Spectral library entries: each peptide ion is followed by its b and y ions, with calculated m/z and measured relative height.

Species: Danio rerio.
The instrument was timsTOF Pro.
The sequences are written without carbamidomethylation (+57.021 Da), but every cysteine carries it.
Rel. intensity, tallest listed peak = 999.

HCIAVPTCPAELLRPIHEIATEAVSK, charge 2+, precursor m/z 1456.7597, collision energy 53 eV
404.250	627	y4
411.181	999	b3
482.218	465	b4
533.293	581	y5
581.286	906	b5
705.378	441	y7
939.418	279	b8

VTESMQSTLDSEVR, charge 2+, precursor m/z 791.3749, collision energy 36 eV
274.187	630	y2
330.166	309	b3
403.230	226	y3
417.198	333	b4
490.262	606	y4
548.238	464	b5
605.289	868	y5
676.297	440	b6
718.373	559	y6
763.329	250	b7
819.421	999	y7
864.377	464	b8
906.453	654	y8
1034.511	761	y9
1165.552	392	y10
1252.584	285	y11

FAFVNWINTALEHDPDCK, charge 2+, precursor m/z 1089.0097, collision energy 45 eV
366.181	999	b3
519.223	693	y4
771.309	469	y6
1013.436	489	y8
1299.563	469	y11

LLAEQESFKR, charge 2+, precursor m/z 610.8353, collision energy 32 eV
227.175	213	b2
298.213	385	b3
427.255	224	b4
450.282	463	y3
537.314	328	y4
555.314	270	b5
666.357	312	y5
684.356	317	b6
794.416	999	y6
923.458	291	y7
994.495	219	y8
1046.552	848	b9
1107.579	151	y9

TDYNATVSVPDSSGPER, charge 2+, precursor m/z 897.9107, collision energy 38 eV
380.145	69	b3
401.214	62	y3
458.236	365	y4
494.188	331	b4
565.225	269	b5
632.300	193	y6
666.273	179	b6
747.327	331	y7
765.341	289	b7
844.380	999	y8
852.373	76	b8
943.448	420	y9
951.442	69	b9
1030.480	386	y10
1129.548	76	y11
1163.521	62	b11
1230.596	62	y12
1394.607	69	b14

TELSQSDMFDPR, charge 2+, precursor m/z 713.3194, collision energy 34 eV
231.098	764	b2
272.172	661	y2
344.182	588	b3
431.214	720	b4
534.267	397	y4
559.272	852	b5
665.308	646	y5
761.331	367	b7
780.334	881	y6
867.367	735	y7
892.372	455	b8
995.425	808	y8
1039.440	279	b9
1082.457	999	y9
1154.467	162	b10
1195.541	309	y10

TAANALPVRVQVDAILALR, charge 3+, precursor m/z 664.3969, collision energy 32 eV
244.129	277	b3
358.172	371	b4
429.209	203	b5
472.324	155	y4
542.293	162	b6
585.408	135	y5
627.388	182	y11^2+
656.445	635	y6
676.922	277	y12^2+
725.449	999	y13^2+
738.414	243	b8
771.472	196	y7
781.991	331	y14^2+
817.509	635	y15^2+
870.541	270	y8
874.531	587	y16^2+
910.049	203	y17^2+

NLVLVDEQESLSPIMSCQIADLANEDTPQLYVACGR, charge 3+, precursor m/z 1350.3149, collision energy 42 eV
232.140	632	y2
327.203	309	b3
392.171	191	y3
440.287	147	b4
463.208	162	y4
532.271	441	y9^2+
562.277	896	y5
725.340	367	y6
761.851	661	y13^2+
783.425	529	b7
797.370	999	y14^2+
838.424	279	y7
853.912	881	y15^2+
911.425	191	y16^2+
946.944	147	y17^2+
1003.486	455	y18^2+
1040.526	338	b9
1063.535	323	y9
1164.583	132	y10
1191.047	720	y21^2+
1240.642	264	b11
1256.567	323	y22^2+
1361.635	353	y24^2+